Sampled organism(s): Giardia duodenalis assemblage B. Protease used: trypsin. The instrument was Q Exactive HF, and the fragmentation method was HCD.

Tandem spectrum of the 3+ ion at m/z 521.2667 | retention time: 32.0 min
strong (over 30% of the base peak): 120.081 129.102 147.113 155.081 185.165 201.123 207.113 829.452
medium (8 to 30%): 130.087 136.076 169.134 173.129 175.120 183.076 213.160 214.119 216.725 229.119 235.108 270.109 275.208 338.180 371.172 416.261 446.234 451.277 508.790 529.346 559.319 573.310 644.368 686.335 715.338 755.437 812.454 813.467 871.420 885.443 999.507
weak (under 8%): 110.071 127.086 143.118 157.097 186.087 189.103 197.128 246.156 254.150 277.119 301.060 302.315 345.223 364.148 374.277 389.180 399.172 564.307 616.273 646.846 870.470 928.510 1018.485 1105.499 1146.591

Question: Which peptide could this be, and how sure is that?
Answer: [Gln->pyro-Glu]-QASFEDIREEVKK
How sure: firm, 99%

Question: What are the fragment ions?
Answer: 147.11 y1 | 275.21 y2 | 374.28 y3 | 451.28 y7(2+) | 508.79 y8(2+) | 573.31 y9(2+) | 646.85 y10(2+) | 183.08 b2 | 270.11 b3 | 129.10 y1-18 | 130.09 y1-17 | 564.31 y9-18(2+) | 155.08 a2 | 364.15 int. SFE | 120.08 imm(F)
Probably mixed in: GVGLVYDYR (2+, m/z 521.27): 157.10 b2 | 175.12 y1 | 214.12 b3 | 338.18 y2 | 616.27 y4 | 715.34 y5 | 885.44 y7